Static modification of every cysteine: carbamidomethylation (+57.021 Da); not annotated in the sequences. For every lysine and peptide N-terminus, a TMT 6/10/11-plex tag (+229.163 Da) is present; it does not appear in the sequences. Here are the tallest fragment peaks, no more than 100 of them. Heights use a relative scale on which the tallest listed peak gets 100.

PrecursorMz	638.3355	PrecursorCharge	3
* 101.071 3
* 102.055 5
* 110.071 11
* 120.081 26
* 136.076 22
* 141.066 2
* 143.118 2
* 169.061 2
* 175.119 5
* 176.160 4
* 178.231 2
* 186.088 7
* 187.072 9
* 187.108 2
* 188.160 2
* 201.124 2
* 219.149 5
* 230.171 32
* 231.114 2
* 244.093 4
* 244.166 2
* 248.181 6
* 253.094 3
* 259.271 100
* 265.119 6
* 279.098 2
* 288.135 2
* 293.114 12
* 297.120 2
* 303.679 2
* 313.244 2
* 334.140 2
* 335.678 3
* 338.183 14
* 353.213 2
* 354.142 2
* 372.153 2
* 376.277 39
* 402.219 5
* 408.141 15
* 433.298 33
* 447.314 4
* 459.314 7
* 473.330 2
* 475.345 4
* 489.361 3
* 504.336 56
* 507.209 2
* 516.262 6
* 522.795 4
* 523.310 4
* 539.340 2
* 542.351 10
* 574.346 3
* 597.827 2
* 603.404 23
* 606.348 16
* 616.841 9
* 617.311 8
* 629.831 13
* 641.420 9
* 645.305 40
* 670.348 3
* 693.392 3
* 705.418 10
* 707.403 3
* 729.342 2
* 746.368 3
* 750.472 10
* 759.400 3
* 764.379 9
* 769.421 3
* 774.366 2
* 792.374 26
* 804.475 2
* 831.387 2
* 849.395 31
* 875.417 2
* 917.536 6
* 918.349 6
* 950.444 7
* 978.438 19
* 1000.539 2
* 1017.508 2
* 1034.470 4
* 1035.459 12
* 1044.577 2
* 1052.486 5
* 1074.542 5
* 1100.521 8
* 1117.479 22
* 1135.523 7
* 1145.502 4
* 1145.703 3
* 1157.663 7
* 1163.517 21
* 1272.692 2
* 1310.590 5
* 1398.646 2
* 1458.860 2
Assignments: 376.277 is y1 +K; 433.298 is y2 +G; 504.336 is y3 +A; 603.404 is y4 +V; 750.472 is y5 +F; 402.219 is b2 +GD; 516.262 is b3 +N; 645.305 is b4 +E; 792.374 is b5 +F; 849.395 is b6 +G; 978.438 is b7 +E; 1035.459 is b8 +G; 1163.517 is b9 +Q; 1310.590 is b10 +F; 774.366 is b5-H2O; 831.387 is b6-H2O; 1145.502 is b9-H2O; 617.311 is a4; 764.379 is a5; 950.444 is a7; 1135.523 is a9; 169.061 is int(GE-H2O); 186.088 is int(GQ); 187.072 is int(GE); 244.093 is int(NE); 334.140 is int(EFG); 372.153 is int(GEGQ); 101.071 is Imm-Q; 102.055 is Imm-E; 120.081 is Imm-F; 230.171 is cleaved tag
Assignment: GDNEFGEGQFVAGK (90%)
Formula: C79[13C]8H131N19[15N]2O27 | Theoretical neutral mass: 1911.9732 Da | Error: +6.0 ppm | Intensity explained: 51% | Bond coverage: 12 of 13 | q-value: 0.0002 | Protein match: ATP-dependent DNA helicase PcrA (pcrA, O34580) | Location: 326-339 | Taxon: Bacillus subtilis | Residues whose order the peaks leave open: G1-D2

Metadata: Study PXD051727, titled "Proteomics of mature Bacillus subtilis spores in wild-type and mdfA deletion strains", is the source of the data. Material from Bacillus subtilis PY79 was analysed. Experimental condition: strain: PY79; material: mature spores; extract: high pH reversed-phase peptide fraction; fraction: 2. Digested with trypsin. Which instrument? Orbitrap Fusion.